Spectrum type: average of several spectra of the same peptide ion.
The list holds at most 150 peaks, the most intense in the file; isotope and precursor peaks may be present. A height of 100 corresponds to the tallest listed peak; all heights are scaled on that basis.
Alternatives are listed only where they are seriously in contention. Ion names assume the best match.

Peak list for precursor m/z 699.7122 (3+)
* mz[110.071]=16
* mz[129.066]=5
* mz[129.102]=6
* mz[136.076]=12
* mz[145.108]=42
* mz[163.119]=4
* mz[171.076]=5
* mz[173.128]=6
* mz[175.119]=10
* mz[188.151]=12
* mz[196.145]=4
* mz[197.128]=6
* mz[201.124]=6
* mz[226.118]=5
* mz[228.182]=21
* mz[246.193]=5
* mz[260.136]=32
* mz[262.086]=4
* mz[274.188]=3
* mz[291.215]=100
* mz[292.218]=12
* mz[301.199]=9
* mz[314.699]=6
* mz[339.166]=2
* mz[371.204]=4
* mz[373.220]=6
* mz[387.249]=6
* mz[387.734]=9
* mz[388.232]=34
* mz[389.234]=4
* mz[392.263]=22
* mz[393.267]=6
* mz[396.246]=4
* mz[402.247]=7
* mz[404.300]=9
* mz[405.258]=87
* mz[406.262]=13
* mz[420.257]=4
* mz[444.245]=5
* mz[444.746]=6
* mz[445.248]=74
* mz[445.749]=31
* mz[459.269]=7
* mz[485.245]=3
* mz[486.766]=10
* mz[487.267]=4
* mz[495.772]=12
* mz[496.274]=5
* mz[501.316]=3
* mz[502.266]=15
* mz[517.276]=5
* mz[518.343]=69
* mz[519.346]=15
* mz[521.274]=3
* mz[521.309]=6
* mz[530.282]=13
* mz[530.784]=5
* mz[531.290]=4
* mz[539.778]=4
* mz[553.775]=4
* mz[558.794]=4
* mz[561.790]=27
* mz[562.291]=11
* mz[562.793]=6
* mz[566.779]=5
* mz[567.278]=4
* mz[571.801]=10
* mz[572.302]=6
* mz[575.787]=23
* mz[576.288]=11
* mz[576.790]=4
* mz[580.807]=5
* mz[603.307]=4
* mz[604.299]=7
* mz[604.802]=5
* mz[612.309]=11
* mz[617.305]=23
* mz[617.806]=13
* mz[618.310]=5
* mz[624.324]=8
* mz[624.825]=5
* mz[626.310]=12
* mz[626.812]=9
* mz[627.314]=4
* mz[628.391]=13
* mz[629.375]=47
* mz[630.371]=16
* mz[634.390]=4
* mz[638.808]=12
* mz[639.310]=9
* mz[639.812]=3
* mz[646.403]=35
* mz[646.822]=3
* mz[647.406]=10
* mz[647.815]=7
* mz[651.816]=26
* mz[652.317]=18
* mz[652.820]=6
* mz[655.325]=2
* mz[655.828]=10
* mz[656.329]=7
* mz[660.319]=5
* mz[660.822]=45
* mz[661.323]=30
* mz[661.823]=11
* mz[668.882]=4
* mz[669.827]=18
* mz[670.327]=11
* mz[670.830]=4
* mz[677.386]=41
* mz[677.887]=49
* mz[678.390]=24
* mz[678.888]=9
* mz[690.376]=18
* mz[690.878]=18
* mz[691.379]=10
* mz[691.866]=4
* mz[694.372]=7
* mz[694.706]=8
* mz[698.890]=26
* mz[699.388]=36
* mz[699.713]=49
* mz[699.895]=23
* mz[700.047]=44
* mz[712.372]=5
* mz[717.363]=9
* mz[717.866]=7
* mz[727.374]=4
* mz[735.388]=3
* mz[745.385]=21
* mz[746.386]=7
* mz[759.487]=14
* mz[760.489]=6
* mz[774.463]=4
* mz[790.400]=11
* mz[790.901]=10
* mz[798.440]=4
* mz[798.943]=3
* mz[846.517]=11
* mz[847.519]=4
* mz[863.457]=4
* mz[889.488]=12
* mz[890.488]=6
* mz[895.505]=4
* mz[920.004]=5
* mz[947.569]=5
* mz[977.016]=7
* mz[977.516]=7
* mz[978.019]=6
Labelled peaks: y1 = 291.22; y2 = 405.26; y3 = 518.34; y4 = 646.40; y5 = 759.49; y6 = 846.52; y7 = 947.57; y11²⁺ = 798.44; b1 = 260.14; b2 = 373.22; b3 = 502.27; b4 = 774.46; b4²⁺ = 387.73; b5 = 889.49; b5²⁺ = 445.25; b6²⁺ = 495.77; b7²⁺ = 575.79; b8²⁺ = 626.31; b9²⁺ = 669.83; b11²⁺ = 790.40; y1-NH3 = 274.19; y2-H2O = 387.25; y2-NH3 = 388.23; y3-NH3 = 501.32; y4-H2O = 628.39; y4-NH3 = 629.38; b6-H2O²⁺ = 486.77; b7-H2O²⁺ = 566.78; b8-H2O²⁺ = 617.31; b9-H2O²⁺ = 660.82; b10-H2O²⁺ = 717.36; p³⁺ = 699.71; int SI-CO = 173.13; int SI = 201.12; int TC(cam) = 262.09; int EK(itraq4) = 402.25; int EK(itraq4)D = 517.28; intact tag = 145.11; y1 isotope = 292.22; y2-NH3 isotope = 389.23; y2 isotope = 406.26; b5²⁺ isotope = 445.75; b6-H2O²⁺ isotope = 487.27; b6²⁺ isotope = 496.27; y3 isotope = 519.35; b7-H2O²⁺ isotope = 567.28; b7²⁺ isotope = 576.29; b7²⁺ 2nd isotope = 576.79; b8-H2O²⁺ isotope = 617.81; b8-H2O²⁺ 2nd isotope = 618.31; b8²⁺ isotope = 626.81; b8²⁺ 2nd isotope = 627.31; y4-NH3 isotope = 630.37; y4 isotope = 647.41; b9-H2O²⁺ isotope = 661.32; b9-H2O²⁺ 2nd isotope = 661.82; b9²⁺ isotope = 670.33; b9²⁺ 2nd isotope = 670.83; p³⁺ isotope = 700.05; b10-H2O²⁺ isotope = 717.87; y5 isotope = 760.49; b11²⁺ isotope = 790.90; y11²⁺ isotope = 798.94; y6 isotope = 847.52; b5 isotope = 890.49
Candidate: (itraq4)-DIEK(itraq4)DTC(cam)TSIQINK(itraq4)
Est. probability: 0.99
PTMs: an iTRAQ 4-plex tag on the N-terminus, an iTRAQ 4-plex tag on K4, carbamidomethylation on C7 and an iTRAQ 4-plex tag on K14 | Elemental formula: C80[13C]9H153N22[15N]3O30S | Bond coverage: 13 of 13

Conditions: Sample from Plasmodium falciparum. Method used for fragmentation: HCD.